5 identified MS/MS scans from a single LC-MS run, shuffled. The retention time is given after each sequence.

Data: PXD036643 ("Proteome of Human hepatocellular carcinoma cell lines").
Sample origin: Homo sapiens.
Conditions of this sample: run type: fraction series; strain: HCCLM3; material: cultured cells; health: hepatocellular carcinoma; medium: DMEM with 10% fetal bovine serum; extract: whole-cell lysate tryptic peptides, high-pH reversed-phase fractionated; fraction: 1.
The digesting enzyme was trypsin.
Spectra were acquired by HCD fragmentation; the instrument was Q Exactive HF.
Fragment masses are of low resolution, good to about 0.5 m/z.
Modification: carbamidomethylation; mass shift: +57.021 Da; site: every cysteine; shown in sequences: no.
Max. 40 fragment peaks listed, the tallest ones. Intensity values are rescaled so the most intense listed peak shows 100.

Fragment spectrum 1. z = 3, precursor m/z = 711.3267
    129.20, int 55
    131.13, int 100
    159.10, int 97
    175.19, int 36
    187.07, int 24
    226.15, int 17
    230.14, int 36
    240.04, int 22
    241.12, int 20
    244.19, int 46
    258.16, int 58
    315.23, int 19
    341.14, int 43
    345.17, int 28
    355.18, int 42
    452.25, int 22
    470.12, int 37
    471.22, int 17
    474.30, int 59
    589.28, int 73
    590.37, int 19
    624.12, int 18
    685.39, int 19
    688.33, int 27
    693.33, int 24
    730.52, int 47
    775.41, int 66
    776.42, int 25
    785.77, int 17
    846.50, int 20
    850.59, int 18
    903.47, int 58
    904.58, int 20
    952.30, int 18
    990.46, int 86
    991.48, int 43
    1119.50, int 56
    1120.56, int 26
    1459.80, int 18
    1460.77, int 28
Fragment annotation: 131.13 = a2, 159.10 = b2, 175.19 = y1, 230.14 = b3, 345.17 = y3, 452.25 = y9++, 474.30 = y4, 589.28 = y5, 590.37 = y5 M+1, 624.12 = y12++, 688.33 = y6, 730.52 = y14++, 775.41 = y7, 776.42 = y7 M+1, 846.50 = y8, 903.47 = y9, 904.58 = y9 M+1, 952.30 = y18++, 990.46 = y10, 991.48 = y10 M+1, 1119.50 = y11, 1120.56 = y11 M+1, 1459.80 = y14
Peptide: SAAGEQEPDKESGASVDEVAR
Confidence: 99%
Recorded at 24.1 min

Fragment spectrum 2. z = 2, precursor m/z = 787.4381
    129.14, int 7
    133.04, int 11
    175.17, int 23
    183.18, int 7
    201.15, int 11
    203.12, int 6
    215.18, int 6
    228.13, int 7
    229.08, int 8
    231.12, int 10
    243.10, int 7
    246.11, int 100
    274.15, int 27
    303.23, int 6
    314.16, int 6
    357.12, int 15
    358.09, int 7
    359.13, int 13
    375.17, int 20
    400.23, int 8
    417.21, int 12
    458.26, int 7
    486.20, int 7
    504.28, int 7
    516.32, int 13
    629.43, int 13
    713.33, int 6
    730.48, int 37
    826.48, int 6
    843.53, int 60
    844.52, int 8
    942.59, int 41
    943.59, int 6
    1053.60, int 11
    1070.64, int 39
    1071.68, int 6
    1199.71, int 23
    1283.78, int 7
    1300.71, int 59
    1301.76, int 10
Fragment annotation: 133.04 = a1, 175.17 = y1, 246.11 = a2, 274.15 = b2, 303.23 = y2, 357.12 = b3-H2O, 375.17 = b3, 400.23 = y3-NH3, 417.21 = y3, 486.20 = b4-H2O, 504.28 = b4, 516.32 = y4, 629.43 = y5, 730.48 = y6, 843.53 = y7, 942.59 = y8, 943.59 = y8 M+1, 1053.60 = y9-NH3, 1070.64 = y9, 1071.68 = y9 M+1, 1199.71 = y10, 1283.78 = y11-NH3, 1300.71 = y11, 1301.76 = y11 M+1
Peptide: CITEQVLTLVNKR
Confidence: 99%
Recorded at 59.0 min

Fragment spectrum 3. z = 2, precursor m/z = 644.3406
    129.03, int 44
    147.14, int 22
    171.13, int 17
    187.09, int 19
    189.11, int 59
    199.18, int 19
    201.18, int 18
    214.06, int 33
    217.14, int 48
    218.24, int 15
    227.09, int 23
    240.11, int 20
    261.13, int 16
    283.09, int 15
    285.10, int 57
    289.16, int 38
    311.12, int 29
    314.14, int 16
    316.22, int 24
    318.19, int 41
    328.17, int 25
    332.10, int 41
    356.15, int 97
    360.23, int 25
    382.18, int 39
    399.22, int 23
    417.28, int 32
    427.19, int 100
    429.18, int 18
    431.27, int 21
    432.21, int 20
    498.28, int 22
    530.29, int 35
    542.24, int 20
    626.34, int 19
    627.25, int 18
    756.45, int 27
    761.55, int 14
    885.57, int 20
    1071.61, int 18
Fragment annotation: 129.03 = y1-H2O, 147.14 = y1, 189.11 = a2, 199.18 = b2-H2O, 217.14 = b2, 261.13 = y2, 314.14 = b3-H2O, 318.19 = y3, 332.10 = b3, 399.22 = y4-H2O, 417.28 = y4, 530.29 = y5, 626.34 = y6-NH3, 756.45 = y7, 885.57 = y8, 1071.61 = y10
Peptide: SEDAELLLVGNK
Confidence: 99%
Recorded at 51.7 min

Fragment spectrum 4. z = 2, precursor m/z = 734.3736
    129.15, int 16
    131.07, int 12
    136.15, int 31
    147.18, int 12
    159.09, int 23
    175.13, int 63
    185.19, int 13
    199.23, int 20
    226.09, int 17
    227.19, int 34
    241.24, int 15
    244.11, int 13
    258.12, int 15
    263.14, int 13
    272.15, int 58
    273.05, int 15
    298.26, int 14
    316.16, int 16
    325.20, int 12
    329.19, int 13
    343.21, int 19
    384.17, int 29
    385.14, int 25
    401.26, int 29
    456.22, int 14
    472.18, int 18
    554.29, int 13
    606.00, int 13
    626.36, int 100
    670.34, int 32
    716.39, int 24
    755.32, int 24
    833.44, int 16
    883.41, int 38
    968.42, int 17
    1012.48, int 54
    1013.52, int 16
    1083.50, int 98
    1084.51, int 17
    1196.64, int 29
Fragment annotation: 131.07 = a2, 159.09 = b2, 175.13 = y1, 244.11 = a3, 272.15 = b3, 384.17 = y3-NH3, 401.26 = y3, 456.22 = b5, 626.36 = y5, 755.32 = y6, 883.41 = y7, 1012.48 = y8, 1013.52 = y8 M+1, 1083.50 = y9, 1084.51 = y9 M+1, 1196.64 = y10
Peptide: SALLAEQEPQPER
Confidence: 99%
Recorded at 34.0 min

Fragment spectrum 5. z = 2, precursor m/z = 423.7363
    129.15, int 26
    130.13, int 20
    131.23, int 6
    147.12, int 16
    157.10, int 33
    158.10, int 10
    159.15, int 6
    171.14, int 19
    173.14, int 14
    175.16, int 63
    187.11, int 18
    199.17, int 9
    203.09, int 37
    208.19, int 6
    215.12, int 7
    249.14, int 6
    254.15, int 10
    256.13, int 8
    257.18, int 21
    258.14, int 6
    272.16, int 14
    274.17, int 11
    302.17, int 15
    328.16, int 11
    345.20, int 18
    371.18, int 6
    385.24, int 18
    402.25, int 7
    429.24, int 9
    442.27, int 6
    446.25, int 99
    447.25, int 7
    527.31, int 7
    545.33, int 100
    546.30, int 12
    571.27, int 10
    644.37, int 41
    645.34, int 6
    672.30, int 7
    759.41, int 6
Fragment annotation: 157.10 = y1-H2O, 175.16 = y1 or a2, 203.09 = b2, 256.13 = y2-H2O, 257.18 = y2-NH3, 274.17 = y2 or a3, 302.17 = b3, 328.16 = y3-NH3, 345.20 = y3, 371.18 = y7-H2O++, 429.24 = y4-NH3, 446.25 = y4, 447.25 = y4 M+1, 527.31 = y5-H2O, 545.33 = y5, 546.30 = y5 M+1, 644.37 = y6, 645.34 = y6 M+1, 672.30 = b7, 759.41 = y7
Peptide: SDVVTAVR
Confidence: 99%
Recorded at 22.2 min